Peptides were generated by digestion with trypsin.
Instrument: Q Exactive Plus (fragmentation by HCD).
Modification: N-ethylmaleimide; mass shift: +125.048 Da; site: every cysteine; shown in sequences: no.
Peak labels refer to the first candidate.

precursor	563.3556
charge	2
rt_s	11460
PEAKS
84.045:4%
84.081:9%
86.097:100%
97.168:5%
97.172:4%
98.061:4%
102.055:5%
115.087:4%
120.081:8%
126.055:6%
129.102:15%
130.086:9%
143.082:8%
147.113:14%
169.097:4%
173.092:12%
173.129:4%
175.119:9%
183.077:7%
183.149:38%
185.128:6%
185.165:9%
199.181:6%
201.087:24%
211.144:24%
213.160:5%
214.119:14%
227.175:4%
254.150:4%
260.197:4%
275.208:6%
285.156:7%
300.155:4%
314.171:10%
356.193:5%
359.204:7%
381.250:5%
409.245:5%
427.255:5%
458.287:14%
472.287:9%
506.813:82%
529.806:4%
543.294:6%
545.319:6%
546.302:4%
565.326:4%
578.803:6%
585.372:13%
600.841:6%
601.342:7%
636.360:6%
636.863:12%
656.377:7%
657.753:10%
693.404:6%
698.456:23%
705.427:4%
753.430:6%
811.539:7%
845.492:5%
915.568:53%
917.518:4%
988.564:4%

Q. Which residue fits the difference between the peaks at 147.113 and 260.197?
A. Gap: 113.084 | Match: leucine or isoleucine (L/I) | Residue mass: 113.084

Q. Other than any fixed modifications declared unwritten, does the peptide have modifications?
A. No reportable modification.

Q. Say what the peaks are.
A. 147.113 is y1, 260.197 is y2, 705.427 is y6, 915.568 is y8, 458.287 is y8(2+), 506.813 is y9(2+), 211.144 is b2, 753.430 is b7, 129.102 is y1-18, 130.086 is y1-17, 183.149 is a2, 185.128 is int(AI), 199.181 is int(IL-28), 227.175 is int(IL), 543.294 is int(PINFA), 656.377 is int(PINFAI), 84.081 is imm K-17, 86.097 is imm L/I, 120.081 is imm F

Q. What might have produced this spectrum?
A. LPPINFAILK, 0.99
Another precursor seems to contribute: EALILLLSPR (2+), giving 175.119 is y1, 201.087 is b2, 314.171 is b3, 359.204 is y3, 427.255 is b4, 472.287 is y4, 585.372 is y5, 698.456 is y6, 811.539 is y7